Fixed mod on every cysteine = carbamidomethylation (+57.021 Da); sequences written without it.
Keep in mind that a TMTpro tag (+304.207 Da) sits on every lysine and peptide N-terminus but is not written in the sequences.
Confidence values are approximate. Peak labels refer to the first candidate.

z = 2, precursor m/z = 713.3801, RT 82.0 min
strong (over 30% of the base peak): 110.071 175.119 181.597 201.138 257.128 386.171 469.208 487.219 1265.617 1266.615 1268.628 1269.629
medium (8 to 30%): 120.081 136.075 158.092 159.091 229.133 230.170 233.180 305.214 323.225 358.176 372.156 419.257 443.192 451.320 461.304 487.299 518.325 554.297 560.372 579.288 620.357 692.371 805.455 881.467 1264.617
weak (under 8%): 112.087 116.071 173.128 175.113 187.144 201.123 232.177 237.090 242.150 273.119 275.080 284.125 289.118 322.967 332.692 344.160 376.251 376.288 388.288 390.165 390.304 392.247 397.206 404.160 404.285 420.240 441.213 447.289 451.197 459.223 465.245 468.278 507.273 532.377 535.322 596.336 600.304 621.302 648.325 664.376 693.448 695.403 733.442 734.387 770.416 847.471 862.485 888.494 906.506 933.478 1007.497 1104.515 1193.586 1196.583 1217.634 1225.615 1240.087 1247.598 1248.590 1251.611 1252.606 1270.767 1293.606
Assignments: y1 at 175.12 | y5 at 621.30 | y6 at 734.39 | y7 at 847.47 | y8 at 1007.50 | b1 at 419.26 | b2 at 579.29 | b3 at 692.37 | b4 at 805.46 | b5 at 906.51 | y1-NH3 at 158.09 | y2-NH3 at 273.12 | y3-NH3 at 404.16 | b5-H2O at 888.49 | a3 at 664.38 | imm(R-NH3) at 112.09 | whole tag at 305.21
Peptide: NCLLTVMDR (highly likely, 90%)
Modifications: only the fixed ones
Formula: C53[13C]7H105N15[15N]2O18S2
Monoisotopic mass: 1424.7440 Da
Matched intensity: 16%
From protein: Thyroid hormone-inducible hepatic protein (Thrsp, Q62264)
Location: 11-19
Organism: Mus musculus
Likely interfering peptide: YQVADHWYPADLQAR (3+), giving y4 at 487.30 | b2 at 596.34 | b3 at 695.40 | y7 at 770.42 | b5 at 881.47 | y8 at 933.48

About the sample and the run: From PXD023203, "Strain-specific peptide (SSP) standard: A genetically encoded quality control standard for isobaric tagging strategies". Biological source: Mus musculus. Mouse liver proteins digested with trypsin, peptides labelled with TMTpro 16-plex, pooled 1:1 across channels, C18 SPE; Orbitrap Eclipse LC-MS with hrMS2, SPS-MS3 or RTS-MS3 acquisition, with or without FAIMS. Digestion: trypsin. Fragmentation by HCD; spectra measured on Orbitrap Eclipse.